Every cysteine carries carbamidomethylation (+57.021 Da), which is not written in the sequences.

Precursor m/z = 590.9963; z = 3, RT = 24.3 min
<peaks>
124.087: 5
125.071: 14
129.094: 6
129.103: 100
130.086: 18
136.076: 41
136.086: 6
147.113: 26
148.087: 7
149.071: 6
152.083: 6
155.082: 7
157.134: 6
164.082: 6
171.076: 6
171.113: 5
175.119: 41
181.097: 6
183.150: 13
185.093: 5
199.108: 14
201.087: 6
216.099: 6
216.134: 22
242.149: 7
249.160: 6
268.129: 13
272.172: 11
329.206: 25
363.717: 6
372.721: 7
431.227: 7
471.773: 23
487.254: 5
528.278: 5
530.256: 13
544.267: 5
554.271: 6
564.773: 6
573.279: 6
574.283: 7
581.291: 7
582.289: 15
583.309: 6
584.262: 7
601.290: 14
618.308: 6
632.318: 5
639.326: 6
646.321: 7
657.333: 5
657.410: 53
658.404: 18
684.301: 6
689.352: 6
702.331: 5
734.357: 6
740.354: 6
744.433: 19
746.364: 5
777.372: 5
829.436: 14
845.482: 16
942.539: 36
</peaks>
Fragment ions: 147.113 y1 | 657.410 y6 | 329.206 y6++ | 744.433 y7 | 372.721 y7++ | 845.482 y8 | 942.539 y9 | 471.773 y9++ | 216.134 b2 | 431.227 b4 | 528.278 b5 | 829.436 b8 | 129.103 y1-H2O | 130.086 y1-NH3 | 363.717 y7-H2O++ | 199.108 b2-NH3
Leading candidate: SKQSPISTPTSPGSLRK, 99%
Modified residues: none; Formula: C75H131N23O26; Precursor neutral mass: 1769.967 Da; Stretches of unproven order: S1-K2, Q3-S4, I6-T8, P12-R16

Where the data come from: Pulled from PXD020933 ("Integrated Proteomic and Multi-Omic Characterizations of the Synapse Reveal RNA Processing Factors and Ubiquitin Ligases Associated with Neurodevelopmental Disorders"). Species in the dataset: Homo sapiens and Mus musculus. Sample details: strain: hiPSC-derived induced neurons; material: induced neurons; time: 3 weeks; extract: postsynaptic density fraction. Cleavage enzyme: trypsin. Recorded with HCD fragmentation (instrument: Q Exactive).